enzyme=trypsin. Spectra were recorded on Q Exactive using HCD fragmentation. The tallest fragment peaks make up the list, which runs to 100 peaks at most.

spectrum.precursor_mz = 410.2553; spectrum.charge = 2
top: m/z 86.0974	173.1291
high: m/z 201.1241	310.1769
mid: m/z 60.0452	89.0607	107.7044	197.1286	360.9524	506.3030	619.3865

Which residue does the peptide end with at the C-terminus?
K (lysine).

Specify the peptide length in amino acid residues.
Length: 7 residues.

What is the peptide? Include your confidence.
SLLPVYK (0.98)

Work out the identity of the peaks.
ion	m/z
y2	310.18
y4	506.30
y5	619.39
b2	201.12
a1	60.05
a2	173.13
internal PV	197.13
Imm-L/I	86.10

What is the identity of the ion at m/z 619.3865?
You are looking at y5 at m/z 619.3865, which corresponds to the last 5 residues (LPVYK), charge 1+.

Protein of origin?
PH domain-containing protein DDB_G0275795 (DDB_G0275795, Q1ZXL0), residues 39 to 45.